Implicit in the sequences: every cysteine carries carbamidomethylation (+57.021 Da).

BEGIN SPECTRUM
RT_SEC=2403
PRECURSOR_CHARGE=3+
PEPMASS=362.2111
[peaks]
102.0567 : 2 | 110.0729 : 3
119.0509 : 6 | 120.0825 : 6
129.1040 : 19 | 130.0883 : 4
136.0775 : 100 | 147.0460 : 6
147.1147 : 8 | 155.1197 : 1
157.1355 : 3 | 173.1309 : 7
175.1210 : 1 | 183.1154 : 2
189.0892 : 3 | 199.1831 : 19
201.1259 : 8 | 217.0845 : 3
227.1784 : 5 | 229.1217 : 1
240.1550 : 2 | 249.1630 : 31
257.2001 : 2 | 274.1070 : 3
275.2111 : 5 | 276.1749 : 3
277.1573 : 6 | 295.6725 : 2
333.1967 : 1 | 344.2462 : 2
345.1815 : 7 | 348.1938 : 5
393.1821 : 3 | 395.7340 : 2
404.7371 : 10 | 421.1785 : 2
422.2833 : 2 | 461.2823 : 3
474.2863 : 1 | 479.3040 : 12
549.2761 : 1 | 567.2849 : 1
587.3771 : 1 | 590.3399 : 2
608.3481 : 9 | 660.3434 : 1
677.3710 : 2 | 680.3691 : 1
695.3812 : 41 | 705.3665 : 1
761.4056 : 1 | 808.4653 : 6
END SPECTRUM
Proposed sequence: YLLSEGFKK - 99%
Molecular formula: C52H81N11O14
Calculated mass: 1083.5964 Da
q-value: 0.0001
Source protein: UDP-N-acetylglucosamine 2-epimerase (Non-hydrolyzing) (wecB, A0AAW9JSX2)
Species: Carnobacterium maltaromaticum
Observed mass: 1083.611 Da
Ions assigned:
102.06 → imm(E)
120.08 → imm(F)
129.10 → y1-H2O
130.09 → y1-NH3
136.08 → imm(Y)
147.11 → y1
173.13 → internal-LS-CO
183.12 → internal-LS-H2O
189.09 → internal-SE-CO
199.18 → internal-LL-CO
201.13 → internal-LS
217.08 → internal-SE
227.18 → internal-LL
240.16 → y4^2
249.16 → a2
257.20 → y2-H2O
274.11 → internal-SEG
275.21 → y2
276.17 → internal-FK
277.16 → b2
295.67 → y5-H2O^2
333.20 → internal-GFK
348.19 → y6^2
395.73 → y7-H2O^2
404.74 → y7^2
421.18 → internal-SEGF
422.28 → y3
461.28 → y8^2
479.30 → y4
590.34 → y5-H2O
608.35 → y5
677.37 → y6-H2O
695.38 → y6
808.47 → y7

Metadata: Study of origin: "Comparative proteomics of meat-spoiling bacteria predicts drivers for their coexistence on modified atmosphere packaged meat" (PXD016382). Experimental condition: material: bacterial cells; medium: meat simulation medium; time: exponential growth phase. The digestion used trypsin. Fragmentation: HCD; instrument: Q Exactive HF-X.